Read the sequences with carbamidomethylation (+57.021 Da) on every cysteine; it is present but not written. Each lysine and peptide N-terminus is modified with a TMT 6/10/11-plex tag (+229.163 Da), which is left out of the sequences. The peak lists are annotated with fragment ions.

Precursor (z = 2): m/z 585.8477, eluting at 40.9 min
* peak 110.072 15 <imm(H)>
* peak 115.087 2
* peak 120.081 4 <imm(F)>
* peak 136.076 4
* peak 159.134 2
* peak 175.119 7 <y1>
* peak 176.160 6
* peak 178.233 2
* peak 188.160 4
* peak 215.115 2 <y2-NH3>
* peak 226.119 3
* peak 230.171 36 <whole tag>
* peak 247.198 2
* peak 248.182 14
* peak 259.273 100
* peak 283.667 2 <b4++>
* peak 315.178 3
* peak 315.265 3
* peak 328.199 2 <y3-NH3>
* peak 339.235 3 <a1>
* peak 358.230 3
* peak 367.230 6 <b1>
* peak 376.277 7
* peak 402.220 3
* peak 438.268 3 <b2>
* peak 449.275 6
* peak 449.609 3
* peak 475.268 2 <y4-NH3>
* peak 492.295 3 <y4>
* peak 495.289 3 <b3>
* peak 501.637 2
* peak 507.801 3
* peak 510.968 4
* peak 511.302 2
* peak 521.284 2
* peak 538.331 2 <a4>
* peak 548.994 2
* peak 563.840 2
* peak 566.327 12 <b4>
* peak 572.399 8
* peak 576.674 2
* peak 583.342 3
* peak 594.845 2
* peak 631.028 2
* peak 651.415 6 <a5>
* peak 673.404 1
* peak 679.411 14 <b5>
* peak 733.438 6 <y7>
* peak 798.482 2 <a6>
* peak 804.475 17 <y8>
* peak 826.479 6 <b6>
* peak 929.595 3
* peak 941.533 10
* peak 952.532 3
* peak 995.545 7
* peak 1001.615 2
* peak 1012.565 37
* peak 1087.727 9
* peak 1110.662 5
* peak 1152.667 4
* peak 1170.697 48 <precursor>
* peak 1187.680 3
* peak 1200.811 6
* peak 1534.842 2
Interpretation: HAGAIFLGR - fairly high
Modifications: only the fixed ones; Chemical formula: C51[13C]4H88N15[15N]O12; Monoisotopic mass: 1169.6872 Da; Mass error: -5.4 ppm; Bond coverage: 7 of 8; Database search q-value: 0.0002; Source protein: Histidinol dehydrogenase (hisD, O34651); Measured neutral mass: 1169.681 Da; Residues whose order the peaks leave open: L7-G8

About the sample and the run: The origin of the sample is Bacillus subtilis PY79. Experimental condition: strain: PY79; material: mature spores; extract: high pH reversed-phase peptide fraction; fraction: 7. Proteolytic enzyme: trypsin. Tandem mass spectra were obtained on Orbitrap Fusion.